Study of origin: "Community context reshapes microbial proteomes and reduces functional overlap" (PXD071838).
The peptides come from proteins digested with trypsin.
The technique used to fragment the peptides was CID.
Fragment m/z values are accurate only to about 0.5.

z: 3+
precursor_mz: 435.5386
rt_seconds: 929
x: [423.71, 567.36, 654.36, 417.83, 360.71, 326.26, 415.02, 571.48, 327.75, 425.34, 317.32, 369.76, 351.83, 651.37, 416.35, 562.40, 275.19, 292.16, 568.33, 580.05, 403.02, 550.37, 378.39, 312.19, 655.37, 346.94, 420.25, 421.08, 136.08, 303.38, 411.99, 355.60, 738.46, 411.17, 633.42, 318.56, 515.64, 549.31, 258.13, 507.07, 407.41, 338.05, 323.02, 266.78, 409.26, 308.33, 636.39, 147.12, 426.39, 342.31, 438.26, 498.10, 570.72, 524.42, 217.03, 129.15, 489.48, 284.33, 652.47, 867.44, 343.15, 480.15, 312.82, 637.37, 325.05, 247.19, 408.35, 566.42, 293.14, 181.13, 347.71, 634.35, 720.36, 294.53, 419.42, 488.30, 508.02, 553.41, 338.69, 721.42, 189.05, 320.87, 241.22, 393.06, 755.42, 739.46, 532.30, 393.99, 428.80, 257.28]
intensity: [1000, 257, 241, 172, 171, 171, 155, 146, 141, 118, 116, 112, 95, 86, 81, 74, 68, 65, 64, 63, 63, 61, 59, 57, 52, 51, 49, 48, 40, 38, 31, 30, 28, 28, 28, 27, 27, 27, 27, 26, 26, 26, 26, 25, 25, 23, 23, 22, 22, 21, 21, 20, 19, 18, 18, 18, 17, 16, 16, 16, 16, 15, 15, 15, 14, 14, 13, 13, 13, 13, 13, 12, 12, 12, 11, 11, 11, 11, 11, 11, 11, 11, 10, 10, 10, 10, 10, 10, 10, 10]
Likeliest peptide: YKEETSEYQK
Chance of being right: 99%
Calculated monoisotopic mass: 1303.5932 Da
Intensity explained: 38%
Bonds covered: 7 of 9
Protein's organism: Butyrivibrio fibrisolvens
Observed mass: 1303.594 Da
Order taken from the database: Y8-Q9
Peak assignments:
ion	m/z
y1	147.12
b2	292.16
b5-H2O 2+	317.32
b5 2+	326.26
y5 2+	327.75
b6-H2O 2+	360.71
y6 2+	378.39
y3-H2O	420.25
b7-H2O 2+	425.34
y3	438.26
y4-H2O	549.31
y4	567.36
y4 iso1	568.33
y9 2+	571.48
y5-H2O	636.39
b5	651.37
b5 iso1	652.47
y5	654.36
y5 iso1	655.37
b6	738.46
b6 iso1	739.46